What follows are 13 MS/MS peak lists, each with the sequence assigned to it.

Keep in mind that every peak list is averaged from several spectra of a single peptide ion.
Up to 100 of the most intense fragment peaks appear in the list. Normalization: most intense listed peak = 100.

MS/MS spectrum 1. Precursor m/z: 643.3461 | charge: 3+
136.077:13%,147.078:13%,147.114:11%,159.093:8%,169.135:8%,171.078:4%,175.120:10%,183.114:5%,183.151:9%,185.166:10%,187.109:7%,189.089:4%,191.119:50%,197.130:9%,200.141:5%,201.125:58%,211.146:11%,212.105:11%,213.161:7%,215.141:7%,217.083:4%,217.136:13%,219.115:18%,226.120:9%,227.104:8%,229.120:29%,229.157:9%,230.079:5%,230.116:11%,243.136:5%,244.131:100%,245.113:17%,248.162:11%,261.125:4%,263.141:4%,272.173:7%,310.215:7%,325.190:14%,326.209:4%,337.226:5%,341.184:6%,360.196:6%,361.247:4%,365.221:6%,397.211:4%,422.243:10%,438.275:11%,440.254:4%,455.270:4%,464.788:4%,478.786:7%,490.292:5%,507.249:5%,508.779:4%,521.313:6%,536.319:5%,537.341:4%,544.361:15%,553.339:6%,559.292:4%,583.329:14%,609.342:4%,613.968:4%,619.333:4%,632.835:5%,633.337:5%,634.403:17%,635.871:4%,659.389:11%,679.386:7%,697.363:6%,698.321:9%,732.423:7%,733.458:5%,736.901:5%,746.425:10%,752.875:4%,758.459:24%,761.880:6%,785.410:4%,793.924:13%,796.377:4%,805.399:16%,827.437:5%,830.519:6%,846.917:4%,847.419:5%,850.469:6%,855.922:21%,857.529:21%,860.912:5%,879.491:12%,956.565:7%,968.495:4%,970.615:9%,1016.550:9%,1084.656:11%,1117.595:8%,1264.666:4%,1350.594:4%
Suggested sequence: DLINDSWNLVVDGLAKR
Posterior probability: 99%
PTMs: none | Matched intensity: 24% | Protein's organism: Escherichia coli | Order not fixed by the main ion series: D1-L2, G13-K16
Fragment matches: 159.093 -> Imm-W; 175.120 -> y1; 201.125 -> a2; 229.120 -> b2; 544.361 -> y5; 635.871 -> y11^2; 659.389 -> y6; 679.386 -> y12^2; 736.901 -> y13^2; 758.459 -> y7; 785.410 -> y14-17^2; 793.924 -> y14^2; 850.469 -> y15^2; 857.529 -> y8; 970.615 -> y9; 1084.656 -> y10

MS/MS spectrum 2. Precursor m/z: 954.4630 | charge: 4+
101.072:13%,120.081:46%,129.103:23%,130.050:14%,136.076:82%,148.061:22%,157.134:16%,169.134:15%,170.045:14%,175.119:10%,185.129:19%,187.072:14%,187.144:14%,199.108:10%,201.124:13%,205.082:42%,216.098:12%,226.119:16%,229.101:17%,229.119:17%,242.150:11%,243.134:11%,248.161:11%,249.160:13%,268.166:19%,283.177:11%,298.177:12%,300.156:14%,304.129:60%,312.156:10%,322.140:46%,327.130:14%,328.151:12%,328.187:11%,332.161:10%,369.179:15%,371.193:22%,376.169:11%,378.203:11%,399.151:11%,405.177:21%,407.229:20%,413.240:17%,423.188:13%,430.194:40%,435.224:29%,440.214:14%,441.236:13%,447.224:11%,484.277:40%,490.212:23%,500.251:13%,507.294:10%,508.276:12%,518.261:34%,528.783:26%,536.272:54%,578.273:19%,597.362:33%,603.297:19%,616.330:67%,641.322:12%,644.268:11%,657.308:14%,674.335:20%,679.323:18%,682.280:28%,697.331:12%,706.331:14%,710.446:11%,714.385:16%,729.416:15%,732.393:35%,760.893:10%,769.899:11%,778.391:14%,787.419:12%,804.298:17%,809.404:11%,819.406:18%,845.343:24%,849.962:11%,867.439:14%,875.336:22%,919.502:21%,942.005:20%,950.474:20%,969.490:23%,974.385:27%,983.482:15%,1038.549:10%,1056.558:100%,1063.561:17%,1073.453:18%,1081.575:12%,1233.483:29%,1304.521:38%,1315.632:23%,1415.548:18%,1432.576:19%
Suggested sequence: ASYITPVPGGVGPMTVATLIENTLQAC(cam)VEYHDPQGE
Posterior probability: 90%
PTMs: carbamidomethylation on C27 | Matched intensity: 39% | Order not fixed by the main ion series: A1-Y3, P6-V7, P8-L24, H31-D32, P33-Q34
Fragment matches: 101.072 -> Imm-Q; 130.050 -> y1-18; 136.076 -> Imm-Y; 148.061 -> y1; 187.072 -> y2-18; 205.082 -> y2; 298.177 -> internal-TPV; 304.129 -> b3-18; 322.140 -> b3; 332.161 -> internal-MTV; 378.203 -> internal-YIT; 407.229 -> a4; 430.194 -> y4; 435.224 -> b4; 500.251 -> internal-PMTVA; 507.294 -> internal-PVPGGV; 508.276 -> a5; 518.261 -> b5-18; 536.272 -> b5; 682.280 -> y6; 714.385 -> b7-18; 732.393 -> b7; 845.343 -> y7; 974.385 -> y8; 1073.453 -> y9; 1081.575 -> b12-18; 1233.483 -> y10; 1304.521 -> y11; 1415.548 -> y12-17; 1432.576 -> y12

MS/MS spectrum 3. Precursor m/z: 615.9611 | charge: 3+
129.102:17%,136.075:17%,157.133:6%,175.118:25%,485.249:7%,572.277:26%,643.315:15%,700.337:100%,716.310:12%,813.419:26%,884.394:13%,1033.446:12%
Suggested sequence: DKN(deam)DEIVSMLGASYFR
Posterior probability: 90%
PTMs: deamidation on N3 | Matched intensity: 92% | Protein's organism: Escherichia coli | Order not fixed by the main ion series: D1-I6, V7-M9, Y14-F15
Fragment matches: 136.075 -> Imm-Y; 175.118 -> y1; 485.249 -> y3; 572.277 -> y4; 643.315 -> y5; 700.337 -> y6; 716.310 -> b6; 813.419 -> y7; 884.394 -> b8-18; 1033.446 -> b9

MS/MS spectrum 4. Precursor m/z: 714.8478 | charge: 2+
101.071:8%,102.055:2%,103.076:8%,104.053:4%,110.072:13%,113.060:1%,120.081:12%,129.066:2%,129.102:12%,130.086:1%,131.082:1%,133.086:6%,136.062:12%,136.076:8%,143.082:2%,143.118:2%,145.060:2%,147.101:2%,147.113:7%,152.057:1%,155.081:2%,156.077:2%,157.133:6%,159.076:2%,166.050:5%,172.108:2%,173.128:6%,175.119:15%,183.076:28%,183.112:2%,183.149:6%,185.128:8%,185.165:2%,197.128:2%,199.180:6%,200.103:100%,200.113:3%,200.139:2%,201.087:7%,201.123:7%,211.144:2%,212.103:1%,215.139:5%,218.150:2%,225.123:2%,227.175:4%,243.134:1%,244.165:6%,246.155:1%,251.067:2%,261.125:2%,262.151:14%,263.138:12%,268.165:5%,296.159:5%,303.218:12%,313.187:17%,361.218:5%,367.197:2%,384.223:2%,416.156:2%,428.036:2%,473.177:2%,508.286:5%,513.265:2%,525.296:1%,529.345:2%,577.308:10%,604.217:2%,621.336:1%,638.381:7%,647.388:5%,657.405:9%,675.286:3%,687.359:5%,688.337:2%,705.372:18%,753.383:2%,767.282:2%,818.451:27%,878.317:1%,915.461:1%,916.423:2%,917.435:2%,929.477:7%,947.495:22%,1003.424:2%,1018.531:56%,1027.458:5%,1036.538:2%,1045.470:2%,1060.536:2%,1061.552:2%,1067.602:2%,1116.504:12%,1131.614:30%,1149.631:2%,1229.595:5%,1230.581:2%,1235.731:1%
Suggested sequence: AQIAELQS(ph)FVSR
Posterior probability: 99%
PTMs: phosphorylation on S8 | Matched intensity: 64% | Protein's organism: Escherichia coli | Order not fixed by the main ion series: A1-Q2, L6-Q7
Fragment matches: 101.071 -> Imm-Q; 102.055 -> Imm-E; 120.081 -> Imm-F; 157.133 -> internal-IA-28; 172.108 -> a2; 175.119 -> y1; 183.076 -> b2-17; 185.128 -> internal-IA; 200.103 -> b2; 201.087 -> internal-AE; 215.139 -> internal-EL-28; 225.123 -> internal-EL-18; 243.134 -> internal-EL; 262.151 -> y2; 296.159 -> b3-17; 313.187 -> b3; 361.218 -> y3; 367.197 -> b4-17; 384.223 -> b4; 508.286 -> y4; 513.265 -> b5; 577.308 -> y5-98; 675.286 -> y5; 705.372 -> y6-98; 818.451 -> y7-98; 916.423 -> y7; 917.435 -> y7 13C; 947.495 -> y8-98; 1018.531 -> y9-98; 1027.458 -> y8-18; 1045.470 -> y8; 1116.504 -> y9; 1131.614 -> y10-98; 1229.595 -> y10; 1230.581 -> y10 13C

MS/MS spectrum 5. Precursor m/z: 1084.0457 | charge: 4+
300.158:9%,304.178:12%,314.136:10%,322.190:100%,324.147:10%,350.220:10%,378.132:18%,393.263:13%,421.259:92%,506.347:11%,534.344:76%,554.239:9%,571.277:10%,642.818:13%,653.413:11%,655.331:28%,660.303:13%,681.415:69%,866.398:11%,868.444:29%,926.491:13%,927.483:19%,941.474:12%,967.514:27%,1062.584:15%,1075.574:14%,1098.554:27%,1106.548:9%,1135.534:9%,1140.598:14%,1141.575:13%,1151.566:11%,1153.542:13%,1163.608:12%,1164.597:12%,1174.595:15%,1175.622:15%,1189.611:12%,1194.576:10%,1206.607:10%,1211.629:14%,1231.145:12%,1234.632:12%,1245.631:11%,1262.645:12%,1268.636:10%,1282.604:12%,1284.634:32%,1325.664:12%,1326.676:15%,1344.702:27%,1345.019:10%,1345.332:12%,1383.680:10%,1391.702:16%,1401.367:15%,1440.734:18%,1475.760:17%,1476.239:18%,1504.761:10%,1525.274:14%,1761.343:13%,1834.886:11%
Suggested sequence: DFDIFLDLKFHDIPNTAAHAVAAAADLGVWMVNVHASGGAR
Posterior probability: 90%
PTMs: none | Matched intensity: 28% | Order not fixed by the main ion series: D1-D3, I4-D7, L8-H11, D12-A20, V21-A22, A23-D26, N33-V34, H35-R41
Fragment matches: 300.158 -> internal-ADL; 378.132 -> b3; 642.818 -> y12^2; 655.331 -> y7; 866.398 -> b7; 868.444 -> y9; 927.483 -> b26^3; 941.474 -> y19^2; 967.514 -> y10; 1098.554 -> y11; 1141.575 -> b20^2; 1284.634 -> y12; 1383.680 -> y13; 1391.702 -> b11; 1440.734 -> y14; 1475.760 -> b28^2; 1476.239 -> b28^2 13C; 1525.274 -> b29^2

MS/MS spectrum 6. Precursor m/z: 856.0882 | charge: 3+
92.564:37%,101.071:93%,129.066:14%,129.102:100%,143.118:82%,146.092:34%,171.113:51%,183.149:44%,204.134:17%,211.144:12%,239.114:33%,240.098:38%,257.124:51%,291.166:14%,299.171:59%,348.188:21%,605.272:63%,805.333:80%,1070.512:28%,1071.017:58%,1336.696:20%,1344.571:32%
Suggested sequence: AVQQPIKAEEKPGRNDPCPC(cam)GSGK
Posterior probability: 90%
PTMs: carbamidomethylation on C20 | Matched intensity: 82% | Protein's organism: Escherichia coli | Order not fixed by the main ion series: A1-V2, P5-K11, P12-D16, P17-C18, P19-C20, G23-K24
Fragment matches: 101.071 -> Imm-Q; 129.102 -> y1-18; 143.118 -> a2; 171.113 -> b2; 183.149 -> internal-PI-28; 204.134 -> y2; 211.144 -> internal-PI; 257.124 -> internal-QQ; 291.166 -> y3; 299.171 -> b3; 348.188 -> y4; 605.272 -> y6; 805.333 -> y8; 1070.512 -> y20^2; 1071.017 -> y20^2 13C; 1344.571 -> y13

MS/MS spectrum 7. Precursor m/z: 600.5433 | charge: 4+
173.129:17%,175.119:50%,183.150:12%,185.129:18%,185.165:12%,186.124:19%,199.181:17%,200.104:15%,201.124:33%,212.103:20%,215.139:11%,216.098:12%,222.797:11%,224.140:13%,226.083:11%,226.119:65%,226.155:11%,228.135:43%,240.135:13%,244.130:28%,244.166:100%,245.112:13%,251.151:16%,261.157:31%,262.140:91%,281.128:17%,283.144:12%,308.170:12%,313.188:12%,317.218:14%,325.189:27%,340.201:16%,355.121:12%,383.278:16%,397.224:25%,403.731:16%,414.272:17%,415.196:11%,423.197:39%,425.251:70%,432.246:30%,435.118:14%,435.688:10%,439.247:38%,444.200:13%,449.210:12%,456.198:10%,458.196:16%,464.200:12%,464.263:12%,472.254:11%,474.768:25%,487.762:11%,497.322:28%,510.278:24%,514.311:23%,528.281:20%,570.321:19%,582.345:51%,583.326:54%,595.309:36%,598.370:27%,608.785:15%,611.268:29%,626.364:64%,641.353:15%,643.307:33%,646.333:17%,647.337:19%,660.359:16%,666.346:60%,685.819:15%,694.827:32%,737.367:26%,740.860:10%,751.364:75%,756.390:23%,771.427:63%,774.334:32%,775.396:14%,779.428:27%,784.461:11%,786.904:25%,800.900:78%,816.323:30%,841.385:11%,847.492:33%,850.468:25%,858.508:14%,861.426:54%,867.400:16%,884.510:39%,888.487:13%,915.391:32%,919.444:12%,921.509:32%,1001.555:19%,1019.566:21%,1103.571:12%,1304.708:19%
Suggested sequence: DGNKLDLYGKVDGLHYFSDDK
Posterior probability: 90%
PTMs: none | Matched intensity: 13% | Order not fixed by the main ion series: D1-K4, G9-L14, S18-D19, D20-K21
Fragment matches: 244.130 -> y2-18; 245.112 -> y2-17; 262.140 -> y2; 415.196 -> b4; 456.198 -> y7^2; 464.200 -> y4; 528.281 -> b5; 611.268 -> y5; 643.307 -> b6; 740.860 -> y13^2; 756.390 -> b7; 774.334 -> y6; 919.444 -> b8

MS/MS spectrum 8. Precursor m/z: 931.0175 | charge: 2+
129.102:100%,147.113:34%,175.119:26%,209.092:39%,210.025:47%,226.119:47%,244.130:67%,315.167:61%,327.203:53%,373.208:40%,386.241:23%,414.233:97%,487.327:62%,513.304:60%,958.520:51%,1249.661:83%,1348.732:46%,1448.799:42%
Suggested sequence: DKAVVVTSGTTSEVLLNK
Posterior probability: 90%
PTMs: none | Matched intensity: 75% | Protein's organism: Escherichia coli | Order not fixed by the main ion series: D1-K2, T7-T10, T11-V14, L15-N17
Fragment matches: 129.102 -> y1-18; 147.113 -> y1; 226.119 -> b2-18; 244.130 -> b2; 315.167 -> b3; 386.241 -> a4; 414.233 -> b4; 487.327 -> y4; 513.304 -> b5; 958.520 -> b10; 1249.661 -> y12; 1348.732 -> y13

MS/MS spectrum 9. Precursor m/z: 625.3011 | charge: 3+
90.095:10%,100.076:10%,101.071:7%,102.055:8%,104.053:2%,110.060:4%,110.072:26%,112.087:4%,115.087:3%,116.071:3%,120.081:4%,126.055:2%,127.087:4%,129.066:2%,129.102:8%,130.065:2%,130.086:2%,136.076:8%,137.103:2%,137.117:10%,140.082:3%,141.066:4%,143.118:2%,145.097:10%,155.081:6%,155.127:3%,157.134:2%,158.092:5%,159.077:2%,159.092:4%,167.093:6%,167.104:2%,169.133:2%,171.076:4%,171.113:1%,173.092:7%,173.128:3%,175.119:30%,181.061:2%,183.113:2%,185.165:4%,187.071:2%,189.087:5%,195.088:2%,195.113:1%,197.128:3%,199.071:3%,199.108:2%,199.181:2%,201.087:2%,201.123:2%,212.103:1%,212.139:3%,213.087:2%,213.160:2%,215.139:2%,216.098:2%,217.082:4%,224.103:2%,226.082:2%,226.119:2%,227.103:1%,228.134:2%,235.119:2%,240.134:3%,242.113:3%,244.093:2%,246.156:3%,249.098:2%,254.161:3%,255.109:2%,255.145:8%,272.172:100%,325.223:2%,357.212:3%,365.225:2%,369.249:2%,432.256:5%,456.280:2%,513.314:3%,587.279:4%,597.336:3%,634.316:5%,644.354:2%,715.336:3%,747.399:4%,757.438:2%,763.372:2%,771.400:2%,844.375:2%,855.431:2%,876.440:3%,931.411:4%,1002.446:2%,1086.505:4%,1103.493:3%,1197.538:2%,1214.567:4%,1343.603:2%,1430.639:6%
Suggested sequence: ATSEQSERVDALAEDPR
Posterior probability: 90%
PTMs: none | Matched intensity: 42% | Protein's organism: Escherichia coli | Order not fixed by the main ion series: A1-T2, S3-D10, A11-L12, A13-D15
Fragment matches: 101.071 -> Imm-Q; 102.055 -> Imm-E; 112.087 -> Imm-R-17; 145.097 -> a2; 155.081 -> b2-18; 158.092 -> y1-17; 173.092 -> b2; 175.119 -> y1; 242.113 -> b3-18; 254.161 -> y2-18; 255.145 -> y2-17; 272.172 -> y2; 587.279 -> y5; 771.400 -> y7; 1103.493 -> b10

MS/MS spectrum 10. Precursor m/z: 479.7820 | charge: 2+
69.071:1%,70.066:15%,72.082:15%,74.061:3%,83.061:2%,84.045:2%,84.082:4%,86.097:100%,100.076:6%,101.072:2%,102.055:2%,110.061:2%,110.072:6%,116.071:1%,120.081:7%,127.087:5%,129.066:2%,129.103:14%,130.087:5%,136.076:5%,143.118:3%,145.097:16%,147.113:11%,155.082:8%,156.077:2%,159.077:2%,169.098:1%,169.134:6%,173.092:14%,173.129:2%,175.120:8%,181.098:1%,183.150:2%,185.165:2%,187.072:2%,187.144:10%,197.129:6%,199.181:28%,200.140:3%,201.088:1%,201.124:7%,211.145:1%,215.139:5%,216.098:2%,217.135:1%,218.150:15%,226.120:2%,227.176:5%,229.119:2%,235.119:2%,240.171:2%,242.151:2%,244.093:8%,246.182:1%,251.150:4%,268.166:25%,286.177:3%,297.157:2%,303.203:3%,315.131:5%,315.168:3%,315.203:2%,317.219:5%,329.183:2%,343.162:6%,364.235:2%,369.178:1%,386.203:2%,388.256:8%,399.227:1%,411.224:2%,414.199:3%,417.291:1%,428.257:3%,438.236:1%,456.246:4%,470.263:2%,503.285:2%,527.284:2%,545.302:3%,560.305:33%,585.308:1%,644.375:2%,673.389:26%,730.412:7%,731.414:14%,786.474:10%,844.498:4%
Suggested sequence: ATLLGDAVAK
Posterior probability: 99%
PTMs: none | Matched intensity: 70% | Order not fixed by the main ion series: A1-T2
Fragment matches: 72.082 -> Imm-V; 74.061 -> Imm-T; 84.082 -> Imm-K-17; 86.097 -> Imm-L/I; 129.103 -> y1-18; 130.087 -> y1-17; 145.097 -> a2; 147.113 -> y1; 155.082 -> b2-18; 159.077 -> internal-DA-28; 173.092 -> b2; 187.072 -> internal-DA; 187.144 -> internal-TL-28; 197.129 -> internal-TL-18; 199.181 -> internal-LL-28; 200.140 -> y2-18; 201.124 -> y2-17; 215.139 -> internal-TL; 218.150 -> y2; 227.176 -> internal-LL; 242.151 -> internal-AVA; 244.093 -> internal-GDA; 268.166 -> b3-18; 286.177 -> b3; 317.219 -> y3; 343.162 -> internal-GDAV; 388.256 -> y4; 399.227 -> internal-LLGD; 503.285 -> y5; 560.305 -> y6; 673.389 -> y7; 786.474 -> y8

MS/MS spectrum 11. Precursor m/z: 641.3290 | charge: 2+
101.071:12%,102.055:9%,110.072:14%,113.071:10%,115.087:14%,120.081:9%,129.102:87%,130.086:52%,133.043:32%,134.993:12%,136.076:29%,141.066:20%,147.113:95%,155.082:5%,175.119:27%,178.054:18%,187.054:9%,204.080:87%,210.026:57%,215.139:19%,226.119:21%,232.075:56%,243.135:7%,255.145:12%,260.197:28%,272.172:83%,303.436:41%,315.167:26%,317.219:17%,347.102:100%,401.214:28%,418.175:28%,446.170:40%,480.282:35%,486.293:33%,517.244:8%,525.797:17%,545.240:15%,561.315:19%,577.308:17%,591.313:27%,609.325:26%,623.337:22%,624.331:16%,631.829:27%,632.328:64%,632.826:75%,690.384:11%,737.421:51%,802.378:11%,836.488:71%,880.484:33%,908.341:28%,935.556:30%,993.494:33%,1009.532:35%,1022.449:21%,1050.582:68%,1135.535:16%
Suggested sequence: C(cam)ADVVKEYGIK
Posterior probability: 99%
PTMs: carbamidomethylation on C1 | Matched intensity: 62% | Order not fixed by the main ion series: none
Fragment matches: 102.055 -> Imm-E; 129.102 -> y1-18; 130.086 -> y1-17; 133.043 -> a1; 136.076 -> Imm-Y; 147.113 -> y1; 204.080 -> a2; 232.075 -> b2; 260.197 -> y2; 317.219 -> y3; 347.102 -> b3; 418.175 -> a4; 446.170 -> b4; 480.282 -> y4; 517.244 -> a5; 525.797 -> y9^2; 545.240 -> b5; 561.315 -> y10^2; 591.313 -> y5-18; 609.325 -> y5; 632.328 -> precursor-18^2; 632.826 -> precursor-18^2 13C; 737.421 -> y6; 802.378 -> b7; 836.488 -> y7; 935.556 -> y8; 1050.582 -> y9

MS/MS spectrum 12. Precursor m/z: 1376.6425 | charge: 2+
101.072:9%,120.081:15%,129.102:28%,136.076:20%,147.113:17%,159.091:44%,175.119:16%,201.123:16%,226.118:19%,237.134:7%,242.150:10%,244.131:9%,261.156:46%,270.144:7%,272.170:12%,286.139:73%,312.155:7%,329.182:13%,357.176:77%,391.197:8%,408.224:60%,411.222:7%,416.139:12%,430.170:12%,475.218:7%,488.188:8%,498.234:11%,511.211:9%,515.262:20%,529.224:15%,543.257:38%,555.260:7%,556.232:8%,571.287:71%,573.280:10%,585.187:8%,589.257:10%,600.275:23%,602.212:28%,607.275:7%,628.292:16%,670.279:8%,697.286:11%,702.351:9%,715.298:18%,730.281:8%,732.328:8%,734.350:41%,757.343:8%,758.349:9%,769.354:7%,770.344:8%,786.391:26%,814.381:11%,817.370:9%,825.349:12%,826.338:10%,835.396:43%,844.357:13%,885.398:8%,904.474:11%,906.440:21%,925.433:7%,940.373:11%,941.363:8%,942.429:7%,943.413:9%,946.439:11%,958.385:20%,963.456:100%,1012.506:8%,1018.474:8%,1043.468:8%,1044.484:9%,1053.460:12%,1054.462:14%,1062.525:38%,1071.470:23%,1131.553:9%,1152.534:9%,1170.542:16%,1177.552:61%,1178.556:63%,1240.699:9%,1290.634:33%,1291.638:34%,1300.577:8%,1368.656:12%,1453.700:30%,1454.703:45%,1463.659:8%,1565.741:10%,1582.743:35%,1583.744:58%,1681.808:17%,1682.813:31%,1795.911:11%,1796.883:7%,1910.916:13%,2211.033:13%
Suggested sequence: DLGAWGDQDLVEYIDVGATYYFNK
Posterior probability: 99%
PTMs: none | Matched intensity: 74% | Order not fixed by the main ion series: D1-G3, Q8-D9
Fragment matches: 101.072 -> Imm-Q; 120.081 -> Imm-F; 129.102 -> y1-18; 136.076 -> Imm-Y; 147.113 -> y1; 159.091 -> Imm-W; 201.123 -> a2; 242.150 -> internal-LGA; 244.131 -> y2-17; 261.156 -> y2; 286.139 -> b3; 329.182 -> a4; 357.176 -> b4; 391.197 -> y3-17; 408.224 -> y3; 416.139 -> internal-GDQD; 430.170 -> internal-AWGD; 515.262 -> a5; 543.257 -> b5; 571.287 -> y4; 600.275 -> b6; 697.286 -> b7-18; 715.298 -> b7; 734.350 -> y5; 825.349 -> b8-18; 826.338 -> b8-17; 835.396 -> y6; 906.440 -> y7; 940.373 -> b9-18; 941.363 -> b9-17; 958.385 -> b9; 963.456 -> y8; 1043.468 -> a10; 1044.484 -> a10 13C; 1053.460 -> b10-18; 1054.462 -> b10-18 13C; 1062.525 -> y9; 1071.470 -> b10; 1152.534 -> b11-18; 1170.542 -> b11; 1177.552 -> y10; 1178.556 -> y10 13C; 1290.634 -> y11; 1291.638 -> y11 13C; 1453.700 -> y12; 1454.703 -> y12 13C; 1582.743 -> y13; 1583.744 -> y13 13C; 1681.808 -> y14; 1682.813 -> y14 13C

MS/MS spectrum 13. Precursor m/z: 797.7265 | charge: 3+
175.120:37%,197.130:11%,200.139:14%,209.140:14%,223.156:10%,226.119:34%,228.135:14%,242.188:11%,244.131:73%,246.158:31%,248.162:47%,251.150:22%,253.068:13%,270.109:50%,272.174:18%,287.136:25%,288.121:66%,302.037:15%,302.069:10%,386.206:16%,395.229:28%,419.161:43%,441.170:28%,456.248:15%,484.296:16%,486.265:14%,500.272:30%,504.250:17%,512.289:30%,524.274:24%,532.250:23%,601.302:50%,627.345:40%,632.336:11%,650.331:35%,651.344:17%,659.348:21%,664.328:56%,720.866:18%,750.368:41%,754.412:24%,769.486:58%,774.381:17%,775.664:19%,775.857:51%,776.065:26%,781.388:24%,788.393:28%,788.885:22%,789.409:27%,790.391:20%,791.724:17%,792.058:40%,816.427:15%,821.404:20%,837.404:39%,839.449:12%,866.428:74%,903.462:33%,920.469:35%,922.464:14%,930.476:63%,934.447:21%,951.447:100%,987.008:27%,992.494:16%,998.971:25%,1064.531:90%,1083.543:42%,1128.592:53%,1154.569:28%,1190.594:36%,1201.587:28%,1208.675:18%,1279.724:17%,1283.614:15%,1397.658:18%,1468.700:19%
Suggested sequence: ASEMLKGVSTWHLNSPEEFTK
Posterior probability: 99%
PTMs: none | Matched intensity: 55% | Protein's organism: Escherichia coli | Order not fixed by the main ion series: A1-E3, G7-V8, T10-W11, P16-E17, T20-K21
Fragment matches: 200.139 -> internal-LN-28; 223.156 -> internal-HL-28; 226.119 -> internal-GVS-18; 228.135 -> internal-LN; 242.188 -> internal-LK; 244.131 -> internal-GVS; 248.162 -> y2; 251.150 -> internal-HL; 270.109 -> b3-18; 288.121 -> b3; 395.229 -> y3; 419.161 -> b4; 504.250 -> a5; 524.274 -> y4; 532.250 -> b5; 601.302 -> y10^2; 664.328 -> b12^2; 720.866 -> b13^2; 750.368 -> y6; 791.724 -> precursor-18^3; 792.058 -> precursor-17^3; 816.427 -> b8; 821.404 -> b15^2; 837.404 -> y7; 866.428 -> y15^2; 903.462 -> b9; 930.476 -> y16^2; 934.447 -> b17^2; 951.447 -> y8; 987.008 -> y17^2; 998.971 -> b18^2; 1064.531 -> y9; 1190.594 -> b11; 1201.587 -> y10

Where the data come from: Species: Escherichia coli. Note that fragmentation was by HCD.